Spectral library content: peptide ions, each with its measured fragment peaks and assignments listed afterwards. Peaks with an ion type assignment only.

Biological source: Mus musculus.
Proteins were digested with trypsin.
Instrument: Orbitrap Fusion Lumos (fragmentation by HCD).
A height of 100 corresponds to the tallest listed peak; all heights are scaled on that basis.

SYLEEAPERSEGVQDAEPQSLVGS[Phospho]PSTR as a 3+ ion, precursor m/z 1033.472
<pre>
  175.1188|13 (y1)
  215.1386|10 (int LE-CO)
  223.1076|47 (a2)
  226.1189|29 (int PQ)
  243.1345|16 (int LE)
  251.1027|36 (b2)
  295.1406|14 (int PQS-H2O)
  313.1525|16 (int PQS)
  364.1871|14 (b3)
  372.1777|9 (int LEE)
  460.2520|86 (y4)
  529.2788|7 (y5-H3PO4)
  586.2961|50 (y6-H3PO4)
  604.7845|9 (y11 2+)
  684.2733|19 (y6)
  685.3629|29 (y7-H3PO4)
  783.3378|17 (y7)
  798.4408|21 (y8-H3PO4)
  885.4757|40 (y9-H3PO4)
  896.4278|11 (y8)
  937.4150|8 (b17-NH3 2+)
  966.4409|8 (y9-NH3)
  983.4473|17 (y9)
  1075.5244|8 (b9)
  1076.5206|8 (b9 iso1)
  1110.5865|100 (y11-H3PO4)
  1154.5645|20 (y22-H3PO4 2+)
  1190.5591|16 (y11-H2O)
  1208.5623|30 (y11)
  1291.5931|10 (b11)
  1319.6116|13 (y12-H2O)
  1447.6544|16 (b13)
  1690.7837|11 (b15)
  1890.8328|20 (b17)
</pre>
Confidence: 98%

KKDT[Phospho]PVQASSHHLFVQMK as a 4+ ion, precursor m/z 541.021
<pre>
  276.6598|17 (b5-H3PO4 2+)
  278.1520|30 (y2)
  326.1914|22 (b6-H3PO4 2+)
  389.1915|14 (y3-NH3)
  406.2095|16 (y3)
  455.2590|19 (b4-H3PO4)
  607.3144|18 (y10 2+)
  642.8299|66 (y11 2+)
  652.3540|37 (y5)
  697.8521|37 (y12-H2O 2+)
  698.3459|100 (y12-NH3 2+)
  706.8610|40 (y12 2+)
  765.4320|26 (y6)
  902.4891|31 (y7)
</pre>
Confidence: 99%

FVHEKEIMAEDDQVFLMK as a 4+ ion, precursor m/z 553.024
<pre>
  233.1642|18 (int FL-CO)
  247.1438|14 (b2)
  261.1606|21 (int FL)
  278.1541|60 (y2)
  391.2346|18 (y3)
  538.3053|100 (y4)
  543.2750|15 (b9 2+)
  637.3677|23 (y5)
  722.8255|20 (b12 2+)
  770.3748|15 (b6)
  786.8589|19 (b13 2+)
  1014.5090|18 (b8)
</pre>
Confidence: 99%

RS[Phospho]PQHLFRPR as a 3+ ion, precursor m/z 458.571
<pre>
  157.1078|5 (y1-H2O)
  175.1183|18 (y1)
  226.1281|6 (b2-H3PO4)
  272.1724|5 (y2)
  294.6557|4 (b5-H3PO4 2+)
  324.1066|12 (b2)
  343.6436|6 (b5 2+)
  413.2449|6 (y6 2+)
  425.9093|100 (precursor-H3PO4 3+)
  452.8920|8 (precursor-NH3 3+)
  477.2799|3 (y7 2+)
  525.8008|31 (y8 2+)
  549.2173|7 (b4)
  558.3142|16 (y4-NH3)
  560.3104|12 (y9-H3PO4 2+)
  575.3408|8 (y4)
  588.3000|6 (b5-H3PO4)
  671.3980|11 (y5-NH3)
  688.4269|6 (y5)
  808.4531|5 (y6-NH3)
</pre>
Confidence: 99%

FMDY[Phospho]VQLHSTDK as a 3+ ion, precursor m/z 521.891
<pre>
  136.0752|48 (immonium Y)
  147.1125|100 (y1)
  251.1213|69 (a2)
  450.2189|49 (y4)
  587.2775|41 (y5)
  700.3655|31 (y6)
  828.4213|39 (y7)
  927.4883|39 (y8)
</pre>
Confidence: 99%

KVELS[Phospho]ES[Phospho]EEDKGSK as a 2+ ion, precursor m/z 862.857
<pre>
  147.1117|22 (y1)
  210.1606|22 (b2-H2O)
  228.1709|20 (b2)
  291.1662|67 (y3)
  339.2050|18 (b3-H2O)
  357.2130|28 (b3)
  401.2507|24 (y4-H2O)
  419.2613|62 (y4)
  470.2986|24 (b4)
  663.3270|19 (y6)
  813.8654|56 (precursor-H3PO4 2+)
  814.3668|100 (precursor-H3PO4 2+ iso1)
</pre>
Confidence: 99%